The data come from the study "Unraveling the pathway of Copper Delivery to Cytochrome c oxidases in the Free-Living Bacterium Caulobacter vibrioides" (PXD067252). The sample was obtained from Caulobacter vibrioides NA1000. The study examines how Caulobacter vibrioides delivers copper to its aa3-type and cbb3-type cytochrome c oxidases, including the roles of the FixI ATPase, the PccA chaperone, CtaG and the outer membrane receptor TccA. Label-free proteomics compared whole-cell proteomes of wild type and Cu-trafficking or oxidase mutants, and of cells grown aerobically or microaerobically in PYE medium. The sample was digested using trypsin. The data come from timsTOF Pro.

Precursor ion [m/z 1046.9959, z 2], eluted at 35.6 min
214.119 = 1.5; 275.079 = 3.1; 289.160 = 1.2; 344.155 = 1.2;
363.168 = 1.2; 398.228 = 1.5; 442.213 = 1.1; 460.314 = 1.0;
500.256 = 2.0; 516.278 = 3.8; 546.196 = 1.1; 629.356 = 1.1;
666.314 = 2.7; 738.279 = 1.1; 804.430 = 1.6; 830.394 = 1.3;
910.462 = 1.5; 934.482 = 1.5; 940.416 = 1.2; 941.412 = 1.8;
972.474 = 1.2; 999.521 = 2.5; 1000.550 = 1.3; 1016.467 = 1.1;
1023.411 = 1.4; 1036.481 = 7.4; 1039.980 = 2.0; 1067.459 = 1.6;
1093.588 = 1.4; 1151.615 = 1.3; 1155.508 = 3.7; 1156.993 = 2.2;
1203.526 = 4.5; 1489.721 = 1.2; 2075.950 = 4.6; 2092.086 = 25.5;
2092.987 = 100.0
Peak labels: 516.278: y5 | 629.356: y6 | 275.079: b2 | 738.279: b6 | 1203.526: b11
Call: C(+57.02)NFTNTGASIHNFLSANPK
ID confidence: 0.90
Close rivals: none in contention
Mods: carbamidomethylation on C1
Chemical formula: C90H137N27O29S
Calculated monoisotopic mass: 2091.9796 Da
Precursor error: -1.1 ppm
Bonds covered: 5 of 18
Source protein: NAD(FAD)-utilizing dehydrogenase (CCNA_01545, A0A0H3C7P9)
Residues: 50-68
Taxon: Caulobacter vibrioides
Residues the ladder does not order: C1-N2, F3-T6, G7-H11, N12-F13, S15-K19